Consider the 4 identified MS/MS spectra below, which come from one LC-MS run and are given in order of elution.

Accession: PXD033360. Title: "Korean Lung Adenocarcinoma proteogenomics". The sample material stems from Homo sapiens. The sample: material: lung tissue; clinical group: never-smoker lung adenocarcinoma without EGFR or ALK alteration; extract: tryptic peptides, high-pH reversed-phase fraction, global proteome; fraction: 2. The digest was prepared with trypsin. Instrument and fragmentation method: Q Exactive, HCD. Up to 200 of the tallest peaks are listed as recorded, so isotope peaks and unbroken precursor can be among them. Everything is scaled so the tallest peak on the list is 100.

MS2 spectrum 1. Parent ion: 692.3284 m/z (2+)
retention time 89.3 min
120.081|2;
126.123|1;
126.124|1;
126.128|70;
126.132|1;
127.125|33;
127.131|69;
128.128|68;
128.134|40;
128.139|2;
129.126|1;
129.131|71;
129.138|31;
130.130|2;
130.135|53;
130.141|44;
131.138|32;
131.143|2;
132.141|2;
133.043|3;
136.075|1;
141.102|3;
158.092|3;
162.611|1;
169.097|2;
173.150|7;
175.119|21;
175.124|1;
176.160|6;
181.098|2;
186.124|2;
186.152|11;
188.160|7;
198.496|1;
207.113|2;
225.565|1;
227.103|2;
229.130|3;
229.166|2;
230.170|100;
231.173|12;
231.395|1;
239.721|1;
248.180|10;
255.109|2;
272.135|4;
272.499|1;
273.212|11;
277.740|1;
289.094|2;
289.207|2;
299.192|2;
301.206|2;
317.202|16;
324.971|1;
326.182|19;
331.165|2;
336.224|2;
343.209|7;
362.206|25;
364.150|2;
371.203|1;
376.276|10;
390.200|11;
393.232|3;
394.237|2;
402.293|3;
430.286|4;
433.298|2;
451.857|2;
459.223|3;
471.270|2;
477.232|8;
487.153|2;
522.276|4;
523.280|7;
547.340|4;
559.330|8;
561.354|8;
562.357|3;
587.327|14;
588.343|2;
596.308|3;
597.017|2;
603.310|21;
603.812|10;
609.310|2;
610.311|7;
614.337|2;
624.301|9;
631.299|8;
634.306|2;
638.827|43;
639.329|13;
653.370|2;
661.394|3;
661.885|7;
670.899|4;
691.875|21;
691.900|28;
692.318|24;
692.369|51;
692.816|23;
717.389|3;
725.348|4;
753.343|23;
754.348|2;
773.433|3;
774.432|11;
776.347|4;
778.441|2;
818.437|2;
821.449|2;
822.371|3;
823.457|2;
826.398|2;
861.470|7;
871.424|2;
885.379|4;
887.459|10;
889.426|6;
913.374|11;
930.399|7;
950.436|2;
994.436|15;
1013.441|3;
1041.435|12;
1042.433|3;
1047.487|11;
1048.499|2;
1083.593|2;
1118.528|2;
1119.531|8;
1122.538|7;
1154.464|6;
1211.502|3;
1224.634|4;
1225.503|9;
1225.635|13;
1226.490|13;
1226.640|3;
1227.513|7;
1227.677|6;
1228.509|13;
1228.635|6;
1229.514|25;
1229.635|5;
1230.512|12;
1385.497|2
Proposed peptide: [TMT6plex]-C[Carbamidomethyl]SFEC[Carbamidomethyl]QPAR
Estimated confidence: 90%
Other contenders: none found
Molecular formula: C54[13C]4H91N16[15N]O18S2
Explained intensity: 58%
From protein: Collagen alpha-1(VI) chain (COL6A1, P12109)
Species: Homo sapiens
Neutral mass: 1382.642 Da
Peptide ends: one end was not made by the enzyme
Annotation: 175.119 -> y1, 343.209 -> y3, 471.270 -> y4, 631.299 -> y5, 994.436 -> y8, 390.200 -> b1, 477.232 -> b2, 624.301 -> b3, 753.343 -> b4, 913.374 -> b5, 1041.435 -> b6, 158.092 -> y1-NH3, 229.130 -> y2-NH3, 326.182 -> y3-NH3, 459.223 -> b2-H2O, 362.206 -> a1, 596.308 -> a3, 725.348 -> a4, 885.379 -> a5, 1013.441 -> a6, 692.318 -> prec^2, 364.150 -> internal SFE, 120.081 -> imm. F, 133.043 -> imm. C(cam), 230.170 -> tag ion, 126.123 -> tag reporter, 126.124 -> tag reporter, 126.128 -> tag reporter, 126.132 -> tag reporter, 127.125 -> tag reporter, 127.131 -> tag reporter, 128.128 -> tag reporter, 128.134 -> tag reporter, 128.139 -> tag reporter, 129.126 -> tag reporter, 129.131 -> tag reporter, 129.138 -> tag reporter, 130.130 -> tag reporter, 130.135 -> tag reporter, 130.141 -> tag reporter, 131.138 -> tag reporter, 131.143 -> tag reporter, 132.141 -> tag reporter+i, 231.173 -> tag ion+i, 692.816 -> prec^2+i, 754.348 -> b4+i, 1042.433 -> b6+i

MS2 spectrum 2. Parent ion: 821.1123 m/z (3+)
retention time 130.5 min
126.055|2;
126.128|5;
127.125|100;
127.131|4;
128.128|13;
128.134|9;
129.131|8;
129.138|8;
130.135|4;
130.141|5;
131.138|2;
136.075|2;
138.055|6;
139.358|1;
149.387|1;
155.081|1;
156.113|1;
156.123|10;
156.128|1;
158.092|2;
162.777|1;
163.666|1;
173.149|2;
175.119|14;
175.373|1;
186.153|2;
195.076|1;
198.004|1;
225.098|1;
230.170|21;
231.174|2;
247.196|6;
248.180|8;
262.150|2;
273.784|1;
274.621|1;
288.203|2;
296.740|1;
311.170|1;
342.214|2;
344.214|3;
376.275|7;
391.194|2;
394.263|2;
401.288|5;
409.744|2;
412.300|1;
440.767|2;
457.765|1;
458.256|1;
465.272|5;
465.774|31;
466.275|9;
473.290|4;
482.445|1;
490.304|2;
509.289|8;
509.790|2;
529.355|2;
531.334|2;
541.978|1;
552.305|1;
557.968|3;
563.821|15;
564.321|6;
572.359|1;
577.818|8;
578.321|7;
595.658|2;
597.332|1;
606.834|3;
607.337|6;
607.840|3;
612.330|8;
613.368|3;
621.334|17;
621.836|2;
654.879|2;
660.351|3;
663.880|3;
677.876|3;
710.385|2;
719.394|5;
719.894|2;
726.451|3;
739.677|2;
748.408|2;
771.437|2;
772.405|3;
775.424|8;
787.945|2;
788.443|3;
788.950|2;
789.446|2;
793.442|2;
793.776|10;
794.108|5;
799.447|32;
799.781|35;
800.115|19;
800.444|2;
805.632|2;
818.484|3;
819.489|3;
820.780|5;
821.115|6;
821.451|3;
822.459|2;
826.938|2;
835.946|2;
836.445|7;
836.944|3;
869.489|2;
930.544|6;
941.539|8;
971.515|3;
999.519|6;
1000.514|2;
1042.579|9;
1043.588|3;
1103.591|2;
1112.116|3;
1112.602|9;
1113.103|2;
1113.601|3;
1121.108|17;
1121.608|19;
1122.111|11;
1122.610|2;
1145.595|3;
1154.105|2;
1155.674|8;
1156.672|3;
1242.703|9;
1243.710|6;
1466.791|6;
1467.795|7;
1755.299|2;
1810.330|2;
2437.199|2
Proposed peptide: [TMT6plex]-NNK[TMT6plex]DSHSLTTNIM[Oxidation]EILR with an M+1 precursor
Estimated confidence: 90%
Other contenders: [TMT6plex]-NNK[TMT6plex]DSHSLTTN[Deamidated]IM[Oxidation]EILR (5%)
Molecular formula: C98[13C]8H180N28[15N]2O34S
Explained intensity: 62%
From protein: Fibrinogen alpha chain (FGA, P02671)
Species: Homo sapiens
Neutral mass: 2460.315 Da (M+1 peak)
Annotation (best match): 175.119 -> y1, 288.203 -> y2, 401.288 -> y3, 344.214 -> b1, 458.256 -> b2, 930.544 -> b4, 465.774 -> b4^2, 509.289 -> b5^2, 577.818 -> b6^2, 621.334 -> b7^2, 677.876 -> b8^2, 835.946 -> b11^2, 158.092 -> y1-NH3, 613.368 -> y5-CH4SO, 726.451 -> y6-CH4SO, 941.539 -> y8-CH4SO, 1155.674 -> y10-CH4SO, 1242.703 -> y11-CH4SO, 1466.791 -> y13-CH4SO, 612.330 -> b7-H2O^2, 719.394 -> b9-H2O^2, 826.938 -> b11-H2O^2, 799.447 -> prec-CH4SO^3, 820.780 -> prec^3, 230.170 -> tag ion, 126.128 -> tag reporter, 127.125 -> tag reporter, 127.131 -> tag reporter, 128.128 -> tag reporter, 128.134 -> tag reporter, 129.131 -> tag reporter, 129.138 -> tag reporter, 130.135 -> tag reporter, 130.141 -> tag reporter, 131.138 -> tag reporter, 231.174 -> tag ion+i, 466.275 -> b4^2+i, 509.790 -> b5^2+i, 578.321 -> b6^2+i, 621.836 -> b7^2+i, 719.894 -> b9-H2O^2+i, 799.781 -> prec-CH4SO^3+i, 800.115 -> prec-CH4SO^3+2i, 800.444 -> prec-CH4SO^3+3i, 821.115 -> prec^3+i, 821.451 -> prec^3+2i, 836.445 -> b11^2+i, 836.944 -> b11^2+2i, 1156.672 -> y10-CH4SO+i, 1243.710 -> y11-CH4SO+i, 1467.795 -> y13-CH4SO+i

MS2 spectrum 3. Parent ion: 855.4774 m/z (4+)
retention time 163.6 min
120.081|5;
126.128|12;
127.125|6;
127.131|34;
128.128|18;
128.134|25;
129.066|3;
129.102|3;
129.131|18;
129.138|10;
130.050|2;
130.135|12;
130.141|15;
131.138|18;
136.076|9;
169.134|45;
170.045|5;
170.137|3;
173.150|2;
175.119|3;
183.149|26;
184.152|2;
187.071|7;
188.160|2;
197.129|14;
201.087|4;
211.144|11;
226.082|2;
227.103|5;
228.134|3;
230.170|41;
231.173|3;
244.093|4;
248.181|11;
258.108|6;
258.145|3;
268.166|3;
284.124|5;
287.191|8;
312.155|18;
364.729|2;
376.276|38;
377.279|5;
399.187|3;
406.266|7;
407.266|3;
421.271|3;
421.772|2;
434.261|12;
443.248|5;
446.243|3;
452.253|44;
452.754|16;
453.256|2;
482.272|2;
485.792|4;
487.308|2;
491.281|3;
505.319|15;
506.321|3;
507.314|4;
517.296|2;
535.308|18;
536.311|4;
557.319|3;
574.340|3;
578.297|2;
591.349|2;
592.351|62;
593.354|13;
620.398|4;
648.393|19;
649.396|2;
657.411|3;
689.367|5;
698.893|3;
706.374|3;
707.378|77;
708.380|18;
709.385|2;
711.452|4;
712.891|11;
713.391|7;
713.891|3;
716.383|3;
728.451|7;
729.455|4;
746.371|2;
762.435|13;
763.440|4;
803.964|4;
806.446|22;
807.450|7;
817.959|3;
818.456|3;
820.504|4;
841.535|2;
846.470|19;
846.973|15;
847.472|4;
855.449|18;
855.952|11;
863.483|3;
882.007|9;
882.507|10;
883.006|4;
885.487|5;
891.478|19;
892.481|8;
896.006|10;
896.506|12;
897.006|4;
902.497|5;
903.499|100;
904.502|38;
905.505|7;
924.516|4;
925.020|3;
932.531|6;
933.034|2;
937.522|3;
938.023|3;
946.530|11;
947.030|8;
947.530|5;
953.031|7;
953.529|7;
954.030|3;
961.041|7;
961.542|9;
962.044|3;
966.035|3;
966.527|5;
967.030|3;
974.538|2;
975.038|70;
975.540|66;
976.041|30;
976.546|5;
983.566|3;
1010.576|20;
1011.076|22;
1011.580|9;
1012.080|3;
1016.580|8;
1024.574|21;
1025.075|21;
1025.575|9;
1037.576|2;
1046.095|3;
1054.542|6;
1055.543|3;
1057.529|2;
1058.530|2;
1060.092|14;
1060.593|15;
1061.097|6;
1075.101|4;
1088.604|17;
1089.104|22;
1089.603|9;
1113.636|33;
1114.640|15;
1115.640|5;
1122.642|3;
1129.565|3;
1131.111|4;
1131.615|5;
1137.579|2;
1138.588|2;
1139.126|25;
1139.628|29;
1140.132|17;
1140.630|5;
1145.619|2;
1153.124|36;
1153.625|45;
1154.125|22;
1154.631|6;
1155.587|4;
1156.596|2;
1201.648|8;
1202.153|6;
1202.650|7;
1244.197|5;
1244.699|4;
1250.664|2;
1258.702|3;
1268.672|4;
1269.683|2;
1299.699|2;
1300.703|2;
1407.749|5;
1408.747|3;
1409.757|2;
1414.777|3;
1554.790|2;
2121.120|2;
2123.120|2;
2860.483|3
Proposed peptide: [TMT6plex]-GFTINEYTIRPLGVTGVAGEPLPVDSEK[TMT6plex] with an M+1 precursor
Estimated confidence: 90%
Other contenders: none found
Molecular formula: C149[13C]8H251N35[15N]2O47
Explained intensity: 81%
From protein: DNA polymerase beta (POLB, P06746)
Species: Homo sapiens
Neutral mass: 3417.880 Da (M+1 peak)
Annotation: 376.276 -> y1, 505.319 -> y2, 592.351 -> y3, 707.378 -> y4, 806.446 -> y5, 903.499 -> y6, 452.253 -> y6^2, 1016.580 -> y7, 1113.636 -> y8, 557.319 -> y8^2, 1299.699 -> y10, 287.191 -> b1, 434.261 -> b2, 535.308 -> b3, 648.393 -> b4, 762.435 -> b5, 891.478 -> b6, 1054.542 -> b7, 1155.587 -> b8, 1268.672 -> b9, 712.891 -> b10^2, 817.959 -> b12^2, 846.470 -> b13^2, 896.006 -> b14^2, 946.530 -> b15^2, 975.038 -> b16^2, 1024.574 -> b17^2, 1060.092 -> b18^2, 1088.604 -> b19^2, 1153.124 -> b20^2, 1201.648 -> b21^2, 487.308 -> y2-H2O, 574.340 -> y3-H2O, 689.367 -> y4-H2O, 885.487 -> y6-H2O, 443.248 -> y6-H2O^2, 517.296 -> b3-H2O, 1137.579 -> b8-H2O, 1250.664 -> b9-H2O, 1407.749 -> b10-NH3, 937.522 -> b15-H2O^2, 966.035 -> b16-H2O^2, 966.527 -> b16-NH3^2, 406.266 -> a2, 507.314 -> a3, 620.398 -> a4, 863.483 -> a6, 129.066 -> internal AG, 169.134 -> internal PV-CO, 183.149 -> internal PL-CO, 187.071 -> internal GE, 197.129 -> internal PV, 211.144 -> internal PL, 226.082 -> internal NE-H2O, 227.103 -> internal EP, 228.134 -> internal IN, 244.093 -> internal NE, 258.108 -> internal AGE, 258.145 -> internal GVT, 268.166 -> internal PLG, 284.124 -> internal GEP, 312.155 -> internal PVD, 399.187 -> internal PVDS, 407.266 -> internal PLPV, 120.081 -> imm. F, 136.076 -> imm. Y, 230.170 -> tag ion, 126.128 -> tag reporter, 127.125 -> tag reporter, 127.131 -> tag reporter, 128.128 -> tag reporter, 128.134 -> tag reporter, 129.131 -> tag reporter, 129.138 -> tag reporter, 130.135 -> tag reporter, 130.141 -> tag reporter, 131.138 -> tag reporter, 170.137 -> internal PV-CO+i, 184.152 -> internal PL-CO+i, 231.173 -> tag ion+i, 377.279 -> y1+i, 452.754 -> y6^2+i, 453.256 -> y6^2+2i, 506.321 -> y2+i, 536.311 -> b3+i, 593.354 -> y3+i, 649.396 -> b4+i, 708.380 -> y4+i, 709.385 -> y4+2i, 713.391 -> b10^2+i, 713.891 -> b10^2+2i, 763.440 -> b5+i, 807.450 -> y5+i, 818.456 -> b12^2+i, 846.973 -> b13^2+i, 847.472 -> b13^2+2i, 892.481 -> b6+i, 896.506 -> b14^2+i, 897.006 -> b14^2+2i, 904.502 -> y6+i, 905.505 -> y6+2i, 938.023 -> b15-H2O^2+i, 947.030 -> b15^2+i, 947.530 -> b15^2+2i, 967.030 -> b16-NH3^2+i, 975.540 -> b16^2+i, 976.041 -> b16^2+2i, 976.546 -> b16^2+3i, 1025.075 -> b17^2+i, 1025.575 -> b17^2+2i, 1055.543 -> b7+i, 1060.593 -> b18^2+i, 1061.097 -> b18^2+2i, 1089.104 -> b19^2+i, 1089.603 -> b19^2+2i, 1114.640 -> y8+i, 1115.640 -> y8+2i, 1138.588 -> b8-H2O+i, 1153.625 -> b20^2+i, 1154.125 -> b20^2+2i, 1154.631 -> b20^2+3i, 1156.596 -> b8+i, 1202.153 -> b21^2+i, 1202.650 -> b21^2+2i, 1269.683 -> b9+i, 1300.703 -> y10+i, 1408.747 -> b10-NH3+i, 1409.757 -> b10-NH3+2i

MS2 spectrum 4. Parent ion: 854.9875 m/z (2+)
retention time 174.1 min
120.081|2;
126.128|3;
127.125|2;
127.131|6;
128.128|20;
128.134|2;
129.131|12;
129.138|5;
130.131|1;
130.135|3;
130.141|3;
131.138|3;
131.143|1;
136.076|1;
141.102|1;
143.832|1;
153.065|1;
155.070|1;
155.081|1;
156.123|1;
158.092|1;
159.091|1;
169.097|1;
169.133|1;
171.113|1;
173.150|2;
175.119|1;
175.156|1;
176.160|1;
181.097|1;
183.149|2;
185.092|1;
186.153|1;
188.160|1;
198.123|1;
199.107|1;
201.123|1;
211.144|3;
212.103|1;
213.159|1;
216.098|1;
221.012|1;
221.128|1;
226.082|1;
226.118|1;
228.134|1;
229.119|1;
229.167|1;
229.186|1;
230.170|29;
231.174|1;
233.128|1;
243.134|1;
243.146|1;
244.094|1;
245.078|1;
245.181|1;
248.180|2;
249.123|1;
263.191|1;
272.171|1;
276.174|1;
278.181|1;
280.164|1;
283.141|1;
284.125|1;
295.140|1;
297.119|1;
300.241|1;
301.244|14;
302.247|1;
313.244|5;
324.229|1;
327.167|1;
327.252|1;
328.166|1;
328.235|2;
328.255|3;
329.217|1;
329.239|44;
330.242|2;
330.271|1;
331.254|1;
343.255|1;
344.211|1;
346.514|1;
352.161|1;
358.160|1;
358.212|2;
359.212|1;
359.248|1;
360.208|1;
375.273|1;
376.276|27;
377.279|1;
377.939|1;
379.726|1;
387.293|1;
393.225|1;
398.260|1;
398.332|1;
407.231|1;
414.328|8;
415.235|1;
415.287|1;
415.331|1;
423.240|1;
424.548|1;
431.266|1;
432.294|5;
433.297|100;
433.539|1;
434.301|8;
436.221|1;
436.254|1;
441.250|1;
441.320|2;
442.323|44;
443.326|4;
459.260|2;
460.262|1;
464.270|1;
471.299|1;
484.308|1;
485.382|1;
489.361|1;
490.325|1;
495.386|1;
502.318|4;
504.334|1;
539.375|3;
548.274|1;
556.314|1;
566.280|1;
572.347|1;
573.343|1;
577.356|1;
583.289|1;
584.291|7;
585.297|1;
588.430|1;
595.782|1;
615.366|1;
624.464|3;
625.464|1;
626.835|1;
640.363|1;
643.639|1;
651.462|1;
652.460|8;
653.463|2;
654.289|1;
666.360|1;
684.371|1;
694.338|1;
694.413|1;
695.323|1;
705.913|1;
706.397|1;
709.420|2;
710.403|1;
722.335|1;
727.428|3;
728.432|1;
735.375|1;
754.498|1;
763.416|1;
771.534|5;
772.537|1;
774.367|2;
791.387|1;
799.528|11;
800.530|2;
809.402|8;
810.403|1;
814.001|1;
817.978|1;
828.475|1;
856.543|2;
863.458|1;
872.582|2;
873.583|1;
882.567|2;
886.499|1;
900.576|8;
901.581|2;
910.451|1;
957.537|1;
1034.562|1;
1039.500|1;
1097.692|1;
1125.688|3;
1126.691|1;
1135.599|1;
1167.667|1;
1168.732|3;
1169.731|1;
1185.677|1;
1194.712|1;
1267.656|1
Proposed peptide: [TMT6plex]-VIPLFTPQC[Trioxidation]GK[TMT6plex]
Estimated confidence: 90%
Other contenders: none found
Molecular formula: C72[13C]8H131N15[15N]2O21S
Explained intensity: 84%
Neutral mass: 1707.960 Da
Annotation: 376.276 -> y1, 433.297 -> y2, 584.291 -> y3, 809.402 -> y5, 910.451 -> y6, 1267.656 -> y9, 329.239 -> b1, 442.323 -> b2, 539.375 -> b3, 652.460 -> b4, 799.528 -> b5, 900.576 -> b6, 1125.688 -> b8, 359.248 -> y1-NH3, 415.287 -> y2-H2O, 566.280 -> y3-H2O, 694.338 -> y4-H2O, 695.323 -> y4-NH3, 1039.500 -> y7-H2O, 882.567 -> b6-H2O, 301.244 -> a1, 414.328 -> a2, 624.464 -> a4, 771.534 -> a5, 872.582 -> a6, 1097.692 -> a8, 171.113 -> internal TP-CO, 181.097 -> internal TP-H2O, 183.149 -> internal IP-CO, 198.123 -> internal PQ-CO, 199.107 -> internal TP, 211.144 -> internal IP, 221.128 -> internal FT-CO, 226.118 -> internal PQ, 249.123 -> internal FT, 324.229 -> internal IPL, 327.167 -> internal TPQ, 358.212 -> internal PLF, 459.260 -> internal PLFT, 471.299 -> internal IPLF, 556.314 -> internal PLFTP, 684.371 -> internal PLFTPQ, 120.081 -> imm. F, 230.170 -> tag ion, 126.128 -> tag reporter, 127.125 -> tag reporter, 127.131 -> tag reporter, 128.128 -> tag reporter, 128.134 -> tag reporter, 129.131 -> tag reporter, 129.138 -> tag reporter, 130.131 -> tag reporter, 130.135 -> tag reporter, 130.141 -> tag reporter, 131.138 -> tag reporter, 131.143 -> tag reporter, 231.174 -> tag ion+i, 302.247 -> a1+i, 330.242 -> b1+i, 359.212 -> internal PLF+i, 377.279 -> y1+i, 415.331 -> a2+i, 434.301 -> y2+i, 443.326 -> b2+i, 460.262 -> internal PLFT+i, 585.297 -> y3+i, 625.464 -> a4+i, 653.463 -> b4+i, 772.537 -> a5+i, 800.530 -> b5+i, 810.403 -> y5+i, 873.583 -> a6+i, 901.581 -> b6+i, 1126.691 -> b8+i